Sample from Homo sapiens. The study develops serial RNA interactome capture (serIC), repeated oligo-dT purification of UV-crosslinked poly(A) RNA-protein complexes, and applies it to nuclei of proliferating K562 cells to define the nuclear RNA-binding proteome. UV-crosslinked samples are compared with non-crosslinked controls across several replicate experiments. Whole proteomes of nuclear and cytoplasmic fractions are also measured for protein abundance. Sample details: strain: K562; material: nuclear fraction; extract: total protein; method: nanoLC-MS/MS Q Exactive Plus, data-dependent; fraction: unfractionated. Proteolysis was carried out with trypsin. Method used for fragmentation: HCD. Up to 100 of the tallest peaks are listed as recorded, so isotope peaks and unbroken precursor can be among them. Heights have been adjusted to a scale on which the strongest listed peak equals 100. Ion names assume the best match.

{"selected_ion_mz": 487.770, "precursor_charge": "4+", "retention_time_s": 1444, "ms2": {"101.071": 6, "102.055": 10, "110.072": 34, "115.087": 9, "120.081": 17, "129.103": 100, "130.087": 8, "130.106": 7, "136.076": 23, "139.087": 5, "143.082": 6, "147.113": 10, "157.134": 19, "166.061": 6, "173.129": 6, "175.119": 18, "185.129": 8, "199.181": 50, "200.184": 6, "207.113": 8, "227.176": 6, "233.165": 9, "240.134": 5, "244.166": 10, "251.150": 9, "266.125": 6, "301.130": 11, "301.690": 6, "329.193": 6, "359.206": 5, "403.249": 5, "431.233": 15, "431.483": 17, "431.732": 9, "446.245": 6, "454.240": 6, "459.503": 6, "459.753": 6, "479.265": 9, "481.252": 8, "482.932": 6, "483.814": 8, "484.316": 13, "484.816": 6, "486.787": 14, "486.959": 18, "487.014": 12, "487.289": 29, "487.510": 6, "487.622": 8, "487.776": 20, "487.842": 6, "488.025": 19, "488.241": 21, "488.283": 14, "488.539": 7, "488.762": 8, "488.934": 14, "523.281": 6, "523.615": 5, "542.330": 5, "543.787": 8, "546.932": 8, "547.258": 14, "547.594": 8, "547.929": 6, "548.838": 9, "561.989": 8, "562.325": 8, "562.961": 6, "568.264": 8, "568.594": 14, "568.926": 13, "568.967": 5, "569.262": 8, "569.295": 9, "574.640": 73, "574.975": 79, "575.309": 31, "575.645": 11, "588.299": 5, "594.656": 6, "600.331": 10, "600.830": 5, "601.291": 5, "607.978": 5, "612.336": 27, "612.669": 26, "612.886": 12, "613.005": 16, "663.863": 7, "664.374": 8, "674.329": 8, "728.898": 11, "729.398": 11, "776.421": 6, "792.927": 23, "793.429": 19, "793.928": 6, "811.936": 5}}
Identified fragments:
y1 175.119
y7 2+ 479.265
y8 2+ 543.787
y9 2+ 600.331
y10 2+ 664.374
y11 2+ 728.898
y12 2+ 792.927
y13 3+ 574.640
y13 4+ 431.233
y14 3+ 612.336
y14 4+ 459.503
b2 227.176
a2 199.181
parent 4+ 487.776
imm(Q) 101.071
imm(E) 102.055
imm(H) 110.072
a2 isotope 200.184
y13 4+ isotope 431.483
y13 4+ 2nd isotope 431.732
y14 4+ isotope 459.753
parent 4+ isotope 488.025
y13 3+ isotope 574.975
y13 3+ 2nd isotope 575.309
y13 3+ 3rd isotope 575.645
y9 2+ isotope 600.830
y14 3+ isotope 612.669
y14 3+ 2nd isotope 613.005
y11 2+ isotope 729.398
y12 2+ isotope 793.429
y12 2+ 2nd isotope 793.928
Best hit: LLHQEKLEREQQQLR
Chance of being right: 90%
PTMs: none
Explained intensity: 45%
Protein: Transcription factor AP-4 (TFAP4, Q01664)
Protein positions: 206-220
Organism: Homo sapiens
Precursor neutral mass: 1947.051 Da
Order not shown by the fragments: R9-L14